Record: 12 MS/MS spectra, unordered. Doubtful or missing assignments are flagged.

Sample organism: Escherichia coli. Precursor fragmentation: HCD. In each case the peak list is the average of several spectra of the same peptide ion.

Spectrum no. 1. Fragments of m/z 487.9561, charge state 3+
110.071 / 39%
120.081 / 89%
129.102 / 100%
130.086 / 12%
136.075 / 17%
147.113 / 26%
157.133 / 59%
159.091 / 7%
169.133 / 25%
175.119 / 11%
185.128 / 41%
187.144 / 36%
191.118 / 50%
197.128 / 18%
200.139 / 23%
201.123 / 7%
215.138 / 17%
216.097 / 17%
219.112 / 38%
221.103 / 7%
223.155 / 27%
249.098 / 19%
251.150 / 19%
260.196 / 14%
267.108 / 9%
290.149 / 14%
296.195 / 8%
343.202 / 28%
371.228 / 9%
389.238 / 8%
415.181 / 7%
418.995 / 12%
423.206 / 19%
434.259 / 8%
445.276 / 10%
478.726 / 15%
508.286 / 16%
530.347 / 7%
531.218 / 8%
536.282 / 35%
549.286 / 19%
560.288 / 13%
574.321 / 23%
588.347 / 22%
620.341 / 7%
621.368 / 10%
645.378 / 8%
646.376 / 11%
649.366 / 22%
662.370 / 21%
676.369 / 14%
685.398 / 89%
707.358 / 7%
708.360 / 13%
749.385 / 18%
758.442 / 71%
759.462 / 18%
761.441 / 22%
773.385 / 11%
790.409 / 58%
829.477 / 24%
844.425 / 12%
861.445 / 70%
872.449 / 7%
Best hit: HIDGLLKPVGSLGR
Probability correct: 99%
Other candidates: -
Share of listed intensity explained: 21%
Peaks accounted for: 110.071: immonium H, 175.119: y1, 223.155: a2, 251.150: b2, 343.202: y7(2+), 389.238: b7(2+), 508.286: a5, 536.282: b5, 588.347: y6, 621.368: a6, 649.366: b6, 685.398: y7

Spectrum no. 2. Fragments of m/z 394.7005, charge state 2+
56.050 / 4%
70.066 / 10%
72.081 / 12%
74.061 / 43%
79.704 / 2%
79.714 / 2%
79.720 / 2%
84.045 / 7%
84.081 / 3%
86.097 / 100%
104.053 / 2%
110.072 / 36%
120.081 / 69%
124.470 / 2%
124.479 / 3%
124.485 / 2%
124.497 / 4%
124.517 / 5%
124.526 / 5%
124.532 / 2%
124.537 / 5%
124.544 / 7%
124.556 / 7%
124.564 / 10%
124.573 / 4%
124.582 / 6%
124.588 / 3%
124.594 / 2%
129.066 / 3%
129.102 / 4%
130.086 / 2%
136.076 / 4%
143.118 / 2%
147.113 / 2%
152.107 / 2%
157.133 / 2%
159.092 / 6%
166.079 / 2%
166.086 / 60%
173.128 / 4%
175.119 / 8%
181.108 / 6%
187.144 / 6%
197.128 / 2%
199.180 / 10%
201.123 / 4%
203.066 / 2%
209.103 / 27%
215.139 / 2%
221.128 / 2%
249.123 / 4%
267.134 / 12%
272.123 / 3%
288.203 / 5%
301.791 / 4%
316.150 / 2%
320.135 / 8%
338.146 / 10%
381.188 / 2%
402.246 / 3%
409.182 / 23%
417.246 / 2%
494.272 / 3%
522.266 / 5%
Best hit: HAEALTF
Probability correct: 98%
Other candidates: -
Share of listed intensity explained: 70%
Peaks accounted for: 74.061: immonium T, 84.045: immonium E-H2O, 86.097: immonium L/I, 110.072: immonium H, 120.081: immonium F, 166.086: y1, 181.108: a2, 187.144: LT-CO internal, 197.128: LT-H2O internal, 209.103: b2, 215.139: LT internal, 249.123: y2-H2O, 267.134: y2, 272.123: AEA internal, 320.135: b3-H2O, 338.146: b3, 381.188: a4, 409.182: b4, 494.272: a5, 522.266: b5

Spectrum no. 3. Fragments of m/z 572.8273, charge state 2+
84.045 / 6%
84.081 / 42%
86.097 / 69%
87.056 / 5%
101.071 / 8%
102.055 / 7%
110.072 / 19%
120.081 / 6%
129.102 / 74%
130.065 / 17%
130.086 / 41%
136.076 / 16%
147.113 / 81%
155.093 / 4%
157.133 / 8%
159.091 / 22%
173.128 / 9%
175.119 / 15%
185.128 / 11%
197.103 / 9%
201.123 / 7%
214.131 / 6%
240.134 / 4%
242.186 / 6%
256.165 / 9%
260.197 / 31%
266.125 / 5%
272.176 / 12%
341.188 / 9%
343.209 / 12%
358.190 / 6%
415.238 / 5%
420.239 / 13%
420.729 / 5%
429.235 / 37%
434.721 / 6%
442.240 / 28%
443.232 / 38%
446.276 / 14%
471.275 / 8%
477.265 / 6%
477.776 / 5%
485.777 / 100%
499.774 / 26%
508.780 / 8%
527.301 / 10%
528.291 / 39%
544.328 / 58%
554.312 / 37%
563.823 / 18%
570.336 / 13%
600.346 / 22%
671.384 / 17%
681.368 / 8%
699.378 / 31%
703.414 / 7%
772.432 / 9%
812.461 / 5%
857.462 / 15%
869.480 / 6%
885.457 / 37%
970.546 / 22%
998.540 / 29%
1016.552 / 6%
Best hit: GRIDKEWIK
Probability correct: 99%
Other candidates: -
Share of listed intensity explained: 57%
Peaks accounted for: 84.045: immonium E-H2O, 84.081: immonium K-NH3, 86.097: immonium L/I, 102.055: immonium E, 129.102: y1-H2O, 130.086: y1-NH3, 147.113: y1, 159.091: immonium W, 197.103: b2-NH3, 214.131: b2, 242.186: y2-H2O, 260.197: y2, 341.188: b6-H2O(2+), 343.209: y5-H2O(2+), 434.721: b7-NH3(2+), 442.240: b4, 443.232: b7(2+), 446.276: y3, 499.774: b8(2+), 563.823: precursor-H2O(2+), 570.336: b5, 671.384: a6, 681.368: b6-H2O, 699.378: b6, 703.414: y5, 857.462: a7, 885.457: b7, 970.546: a8, 998.540: b8

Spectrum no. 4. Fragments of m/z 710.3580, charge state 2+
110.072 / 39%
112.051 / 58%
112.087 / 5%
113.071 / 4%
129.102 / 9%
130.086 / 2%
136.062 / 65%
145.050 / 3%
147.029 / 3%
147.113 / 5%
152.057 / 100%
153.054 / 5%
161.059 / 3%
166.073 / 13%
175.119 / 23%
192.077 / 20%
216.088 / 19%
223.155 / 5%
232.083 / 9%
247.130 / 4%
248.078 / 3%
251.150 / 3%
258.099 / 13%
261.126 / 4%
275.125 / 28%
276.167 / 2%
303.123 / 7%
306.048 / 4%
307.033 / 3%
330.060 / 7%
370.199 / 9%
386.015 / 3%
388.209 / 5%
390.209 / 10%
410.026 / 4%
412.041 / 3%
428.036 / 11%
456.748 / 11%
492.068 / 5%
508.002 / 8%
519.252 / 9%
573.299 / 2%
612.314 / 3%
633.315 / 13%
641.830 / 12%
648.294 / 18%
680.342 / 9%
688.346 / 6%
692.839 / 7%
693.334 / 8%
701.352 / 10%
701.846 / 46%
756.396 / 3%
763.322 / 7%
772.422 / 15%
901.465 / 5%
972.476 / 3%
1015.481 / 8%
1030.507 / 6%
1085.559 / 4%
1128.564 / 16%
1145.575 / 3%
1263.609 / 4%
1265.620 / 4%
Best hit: HHILRDEENTR
Probability correct: 99%
Other candidates: -
Share of listed intensity explained: 39%
Peaks accounted for: 110.072: immonium H, 112.087: immonium R-NH3, 175.119: y1, 247.130: a2, 275.125: b2, 276.167: y2, 370.199: b3-H2O, 388.209: b3, 390.209: y3, 519.252: y4, 573.299: y9(2+), 633.315: y10-NH3(2+), 641.830: y10(2+), 648.294: y5, 701.352: precursor-H2O(2+), 701.846: precursor-NH3(2+), 763.322: y6, 772.422: b6, 901.465: b7, 1015.481: y8-NH3, 1030.507: b8, 1128.564: y9-NH3, 1265.620: y10-NH3

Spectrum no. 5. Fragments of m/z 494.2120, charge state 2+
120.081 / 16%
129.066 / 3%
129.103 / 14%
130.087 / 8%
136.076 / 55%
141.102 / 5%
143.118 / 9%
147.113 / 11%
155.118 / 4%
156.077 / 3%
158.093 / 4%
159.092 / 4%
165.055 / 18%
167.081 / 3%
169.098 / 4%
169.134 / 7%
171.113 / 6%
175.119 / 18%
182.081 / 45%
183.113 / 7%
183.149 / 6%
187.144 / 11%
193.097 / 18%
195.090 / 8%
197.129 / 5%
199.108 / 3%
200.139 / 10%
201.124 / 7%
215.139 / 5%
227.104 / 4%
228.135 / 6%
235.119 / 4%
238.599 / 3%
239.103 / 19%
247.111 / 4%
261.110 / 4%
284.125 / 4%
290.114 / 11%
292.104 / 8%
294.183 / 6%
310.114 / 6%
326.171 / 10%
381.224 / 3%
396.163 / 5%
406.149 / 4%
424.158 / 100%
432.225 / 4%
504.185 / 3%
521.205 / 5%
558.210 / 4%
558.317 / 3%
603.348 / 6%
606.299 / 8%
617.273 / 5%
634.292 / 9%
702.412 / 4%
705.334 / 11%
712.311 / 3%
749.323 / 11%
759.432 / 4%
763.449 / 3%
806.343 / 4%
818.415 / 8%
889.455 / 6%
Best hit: HGDNPLN(deam)GY
Probability correct: 99%
Other candidates: -
Share of listed intensity explained: 50%
Peaks accounted for: 136.076: immonium Y, 182.081: y1, 195.090: b2, 239.103: y2, 261.110: b5(2+), 292.104: b3-H2O, 310.114: b3, 326.171: PLN(deam) internal, 396.163: a4, 406.149: b4-H2O, 424.158: b4, 504.185: b5-NH3, 521.205: b5, 606.299: a6, 617.273: b6-NH3, 634.292: b6, 749.323: b7, 806.343: b8

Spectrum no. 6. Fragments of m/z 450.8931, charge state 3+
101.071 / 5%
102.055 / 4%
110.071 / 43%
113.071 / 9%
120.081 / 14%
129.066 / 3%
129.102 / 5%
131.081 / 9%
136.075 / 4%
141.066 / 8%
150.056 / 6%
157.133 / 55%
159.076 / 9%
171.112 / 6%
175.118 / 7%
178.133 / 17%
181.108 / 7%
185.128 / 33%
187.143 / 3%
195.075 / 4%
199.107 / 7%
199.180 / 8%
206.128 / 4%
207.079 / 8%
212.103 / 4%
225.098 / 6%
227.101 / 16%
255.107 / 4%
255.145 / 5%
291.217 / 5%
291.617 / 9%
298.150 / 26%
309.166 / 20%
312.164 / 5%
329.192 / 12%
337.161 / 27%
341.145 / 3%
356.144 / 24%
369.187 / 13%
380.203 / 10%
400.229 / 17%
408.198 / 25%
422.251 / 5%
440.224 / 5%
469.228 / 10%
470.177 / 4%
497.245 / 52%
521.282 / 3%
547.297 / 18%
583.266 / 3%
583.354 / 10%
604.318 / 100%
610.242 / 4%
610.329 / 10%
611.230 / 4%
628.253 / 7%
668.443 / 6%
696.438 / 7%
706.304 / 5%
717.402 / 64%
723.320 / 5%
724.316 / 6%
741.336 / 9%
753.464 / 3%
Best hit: GTNPEELIGAAHAA
Probability correct: 99%
Other candidates: -
Share of listed intensity explained: 33%
Peaks accounted for: 102.055: immonium E, 110.071: immonium H, 131.081: a2, 141.066: b2-H2O, 159.076: b2, 255.107: b3-H2O, 298.150: y3, 337.161: GAAH internal, 341.145: NPE internal, 356.144: PEE internal, 369.187: y4, 440.224: y5, 469.228: PEEL internal, 497.245: y6, 610.242: b6-H2O, 610.329: y7, 611.230: b6-NH3, 628.253: b6, 724.316: b7-NH3, 741.336: b7

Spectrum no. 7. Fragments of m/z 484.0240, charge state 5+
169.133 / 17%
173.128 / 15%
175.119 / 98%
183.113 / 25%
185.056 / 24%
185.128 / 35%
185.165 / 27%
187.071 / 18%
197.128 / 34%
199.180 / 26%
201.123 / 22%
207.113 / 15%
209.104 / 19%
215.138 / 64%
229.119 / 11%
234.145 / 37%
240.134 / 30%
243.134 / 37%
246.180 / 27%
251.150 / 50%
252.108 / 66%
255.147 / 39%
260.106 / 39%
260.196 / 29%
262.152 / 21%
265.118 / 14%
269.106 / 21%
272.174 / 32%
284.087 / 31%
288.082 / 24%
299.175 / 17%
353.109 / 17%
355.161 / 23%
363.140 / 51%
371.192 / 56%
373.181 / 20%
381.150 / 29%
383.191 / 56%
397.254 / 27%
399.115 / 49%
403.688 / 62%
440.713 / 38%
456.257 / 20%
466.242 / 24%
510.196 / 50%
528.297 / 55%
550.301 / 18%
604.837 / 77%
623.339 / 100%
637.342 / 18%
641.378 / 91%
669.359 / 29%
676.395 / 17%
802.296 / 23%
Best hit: HNEEYEKIEGC(cam)DDGVIMHLK
Probability correct: 90%
Other candidates: -
Share of listed intensity explained: 23%
Peaks accounted for: 252.108: b2, 260.196: y2, 288.082: DDG internal, 363.140: b3-H2O, 381.150: b3, 397.254: y3, 510.196: b4, 528.297: y4, 641.378: y5, 802.296: b6

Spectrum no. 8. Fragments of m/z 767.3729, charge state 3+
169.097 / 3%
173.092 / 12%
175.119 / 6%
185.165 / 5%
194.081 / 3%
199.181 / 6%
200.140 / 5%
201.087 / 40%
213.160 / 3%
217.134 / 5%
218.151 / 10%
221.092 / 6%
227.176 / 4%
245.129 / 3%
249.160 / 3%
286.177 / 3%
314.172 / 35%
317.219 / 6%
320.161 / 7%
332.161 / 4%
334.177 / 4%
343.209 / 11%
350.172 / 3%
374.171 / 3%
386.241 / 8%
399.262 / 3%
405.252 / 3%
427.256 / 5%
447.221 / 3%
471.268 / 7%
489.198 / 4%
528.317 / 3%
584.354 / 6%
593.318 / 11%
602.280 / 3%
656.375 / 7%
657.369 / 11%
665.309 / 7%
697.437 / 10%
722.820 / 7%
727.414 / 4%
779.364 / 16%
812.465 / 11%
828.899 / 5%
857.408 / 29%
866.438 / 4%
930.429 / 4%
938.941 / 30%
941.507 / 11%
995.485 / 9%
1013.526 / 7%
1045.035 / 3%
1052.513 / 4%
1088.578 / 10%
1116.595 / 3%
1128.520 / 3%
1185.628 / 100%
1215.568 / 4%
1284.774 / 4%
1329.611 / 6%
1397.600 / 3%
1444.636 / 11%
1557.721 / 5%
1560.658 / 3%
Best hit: GIEIVSYQGQDN(deam)IYSDLTAGR
Probability correct: 60%
Other candidates: M(ox)ERAGGPAGELFSDIMNFTLK, 10%; none of these, 30%
Peaks accounted for (best match): 175.119: y1, 930.429: b9-NH3, 995.485: y9

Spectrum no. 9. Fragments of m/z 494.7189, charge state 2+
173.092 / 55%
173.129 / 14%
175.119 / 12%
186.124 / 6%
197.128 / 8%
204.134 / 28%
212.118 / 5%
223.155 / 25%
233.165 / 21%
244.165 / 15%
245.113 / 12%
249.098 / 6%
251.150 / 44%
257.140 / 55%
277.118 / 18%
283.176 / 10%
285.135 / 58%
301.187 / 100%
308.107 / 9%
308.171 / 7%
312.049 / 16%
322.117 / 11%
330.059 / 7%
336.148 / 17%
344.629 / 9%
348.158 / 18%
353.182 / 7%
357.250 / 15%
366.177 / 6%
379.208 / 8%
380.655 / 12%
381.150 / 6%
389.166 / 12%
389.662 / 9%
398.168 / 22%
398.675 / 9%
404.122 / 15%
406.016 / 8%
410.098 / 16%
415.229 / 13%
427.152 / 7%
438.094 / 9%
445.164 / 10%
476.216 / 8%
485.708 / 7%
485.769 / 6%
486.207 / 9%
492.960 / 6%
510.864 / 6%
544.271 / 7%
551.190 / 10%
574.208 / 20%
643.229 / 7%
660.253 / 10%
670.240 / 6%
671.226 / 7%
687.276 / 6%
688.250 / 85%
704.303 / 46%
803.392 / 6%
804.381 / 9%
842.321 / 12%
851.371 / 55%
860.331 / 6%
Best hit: HFC(cam)ENPGK
Probability correct: 99%
Other candidates: -
Share of listed intensity explained: 56%
Peaks accounted for: 186.124: y2-H2O, 204.134: y2, 257.140: a2, 283.176: y3-H2O, 285.135: b2, 301.187: y3, 308.107: FC(cam) internal, 344.629: b5(2+), 398.168: ENPG internal, 404.122: C(cam)EN internal, 415.229: y4, 427.152: b3-H2O, 445.164: b3, 485.708: precursor-H2O(2+), 486.207: precursor-NH3(2+), 544.271: y5, 551.190: FC(cam)EN internal, 574.208: b4, 660.253: a5, 670.240: b5-H2O, 671.226: b5-NH3, 687.276: y6-NH3, 688.250: b5, 704.303: y6, 842.321: b7, 851.371: y7

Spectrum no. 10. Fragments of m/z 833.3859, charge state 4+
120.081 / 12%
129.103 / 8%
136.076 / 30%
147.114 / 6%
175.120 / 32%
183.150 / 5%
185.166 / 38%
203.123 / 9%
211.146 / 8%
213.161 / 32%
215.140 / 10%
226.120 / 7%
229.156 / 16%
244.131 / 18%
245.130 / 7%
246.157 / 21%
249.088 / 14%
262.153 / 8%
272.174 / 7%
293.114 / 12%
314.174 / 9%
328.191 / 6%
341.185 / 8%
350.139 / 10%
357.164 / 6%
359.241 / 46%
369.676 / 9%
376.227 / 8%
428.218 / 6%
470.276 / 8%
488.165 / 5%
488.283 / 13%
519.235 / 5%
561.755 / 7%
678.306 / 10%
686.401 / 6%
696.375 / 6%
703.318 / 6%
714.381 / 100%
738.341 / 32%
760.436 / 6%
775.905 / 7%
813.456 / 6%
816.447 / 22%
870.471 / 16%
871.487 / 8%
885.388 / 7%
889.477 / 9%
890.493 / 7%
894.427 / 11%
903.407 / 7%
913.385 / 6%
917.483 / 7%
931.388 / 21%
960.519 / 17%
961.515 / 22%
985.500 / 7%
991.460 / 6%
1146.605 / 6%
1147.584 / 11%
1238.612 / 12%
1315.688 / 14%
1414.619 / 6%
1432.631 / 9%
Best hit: GLN(deam)DVN(deam)C(cam)ATNYDDVKAYTPAWAEQITGVSR
Probability correct: 20%
Other candidates: GLNDVN(deam)C(cam)ATN(deam)YDDVKAYTPAWAEQITGVSR, 20%; GLN(deam)DVNC(cam)ATN(deam)YDDVKAYTPAWAEQITGVSR, 20%; none of these, 40%
Peaks accounted for (best match): 136.076: immonium Y, 175.120: y1, 245.130: y2-NH3, 262.153: y2, 760.436: y7, 889.477: y8, 890.493: y8 isotope, 960.519: y9, 1146.605: y10

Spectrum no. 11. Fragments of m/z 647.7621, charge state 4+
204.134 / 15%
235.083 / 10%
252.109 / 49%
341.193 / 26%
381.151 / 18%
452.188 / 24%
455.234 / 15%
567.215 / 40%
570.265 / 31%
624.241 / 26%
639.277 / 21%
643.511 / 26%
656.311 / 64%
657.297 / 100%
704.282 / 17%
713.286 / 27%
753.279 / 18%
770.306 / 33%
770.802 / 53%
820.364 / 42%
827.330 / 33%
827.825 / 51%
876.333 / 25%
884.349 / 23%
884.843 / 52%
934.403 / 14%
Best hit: HNEAN(deam)GEENRDGTNN(deam)NYSN(deam)NHGK
Probability correct: 40%
Other candidates: HNEAN(deam)GEENRDGTN(deam)NNYSN(deam)NHGK, 15%; HNEAN(deam)GEENRDGTNNN(deam)YSN(deam)NHGK, 15%; HNEAN(deam)GEENRDGTNN(deam)NYSNN(deam)HGK, 10%; none of these, 20%
Peaks accounted for (best match): 204.134: y2, 235.083: b2-NH3, 252.109: b2, 341.193: y3, 381.151: b3, 452.188: b4, 455.234: y4, 567.215: b5, 570.265: y5, 624.241: b6, 639.277: y6-H2O, 643.511: precursor-NH3(4+), 657.297: y6, 704.282: b13-H2O(2+), 713.286: b13(2+), 753.279: b7, 770.306: b14(2+), 770.802: b14(2+) isotope, 820.364: y7, 827.825: b15(2+), 876.333: b16-NH3(2+), 884.843: b16(2+), 934.403: y8

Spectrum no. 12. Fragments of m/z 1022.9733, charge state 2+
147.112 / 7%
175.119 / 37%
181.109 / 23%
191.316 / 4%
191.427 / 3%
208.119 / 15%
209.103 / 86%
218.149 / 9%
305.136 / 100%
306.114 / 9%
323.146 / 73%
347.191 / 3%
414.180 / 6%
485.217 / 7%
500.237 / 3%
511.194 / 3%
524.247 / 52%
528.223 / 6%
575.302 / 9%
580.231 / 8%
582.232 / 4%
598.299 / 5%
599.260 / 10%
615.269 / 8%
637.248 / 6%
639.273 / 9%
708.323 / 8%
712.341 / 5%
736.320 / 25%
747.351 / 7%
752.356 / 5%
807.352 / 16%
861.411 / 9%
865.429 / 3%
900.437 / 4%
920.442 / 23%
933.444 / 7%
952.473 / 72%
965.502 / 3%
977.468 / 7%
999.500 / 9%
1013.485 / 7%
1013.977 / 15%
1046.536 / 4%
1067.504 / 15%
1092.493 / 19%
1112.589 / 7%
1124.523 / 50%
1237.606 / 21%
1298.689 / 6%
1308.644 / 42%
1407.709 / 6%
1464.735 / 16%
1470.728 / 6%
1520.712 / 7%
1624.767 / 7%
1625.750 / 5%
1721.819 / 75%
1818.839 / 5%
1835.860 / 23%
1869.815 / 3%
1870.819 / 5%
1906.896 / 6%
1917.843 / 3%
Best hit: HAN(deam)PC(cam)GVAIGN(deam)SILDAYDR
Probability correct: 99%
Other candidates: -
Share of listed intensity explained: 54%
Peaks accounted for: 175.119: y1, 181.109: a2, 209.103: b2, 414.180: PC(cam)GV internal, 485.217: PC(cam)GVA internal, 524.247: y4, 598.299: PC(cam)GVAI internal, 639.273: y5, 752.356: y6, 861.411: y16(2+), 952.473: y8, 1013.977: precursor-H2O(2+), 1067.504: y9, 1124.523: y10, 1237.606: y11, 1308.644: y12, 1407.709: y13, 1464.735: y14, 1624.767: y15, 1625.750: y15 isotope, 1721.819: y16, 1818.839: y17-H2O, 1870.819: b18